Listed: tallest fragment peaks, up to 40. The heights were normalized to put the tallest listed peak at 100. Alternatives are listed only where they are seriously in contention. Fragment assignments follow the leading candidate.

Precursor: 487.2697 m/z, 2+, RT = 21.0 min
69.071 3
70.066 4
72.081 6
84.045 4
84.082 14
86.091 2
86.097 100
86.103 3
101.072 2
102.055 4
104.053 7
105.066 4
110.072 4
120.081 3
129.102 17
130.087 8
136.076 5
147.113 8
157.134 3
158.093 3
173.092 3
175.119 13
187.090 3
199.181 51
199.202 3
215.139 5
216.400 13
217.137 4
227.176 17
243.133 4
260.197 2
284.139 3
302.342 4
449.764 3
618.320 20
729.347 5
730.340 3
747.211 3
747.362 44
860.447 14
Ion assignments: 86.097 = imm(L/I), 199.181 = a2, 747.362 = y6, 618.320 = y5, 227.176 = b2, 860.447 = y7, 175.119 = y1, 215.139 = LE-28 internal, 729.347 = y6-18, 84.045 = imm(E-18), 243.133 = LE internal, 102.055 = imm(E), 730.340 = y6-17, 158.093 = y1-17
ID: ILESNLER - 0.99
Modified residues: none | Chemical formula: C41H72N12O15 | Intensity explained: 68% | Cleavages seen: 4 of 7 | Residues whose order the peaks leave open: S4-E7

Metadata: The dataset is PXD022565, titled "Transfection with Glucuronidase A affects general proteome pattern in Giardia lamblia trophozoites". Origin (species): Giardia duodenalis assemblage B. The study tests how stable transfection with a plasmid expressing a foreign gene (E. coli glucuronidase A, GusA, with a puromycin resistance marker) changes the whole proteome of Giardia lamblia WBC6 trophozoites. Untransfected and GusA-transfected trophozoites were compared by label-free shotgun proteomics with three biological replicates each and three repeat injections. The sample: strain: WBC6; material: trophozoites; genotype: wild type (untransfected); medium: modified TYI-S-33. Protein digestion was performed with trypsin. Spectra were recorded on Q Exactive HF using HCD fragmentation.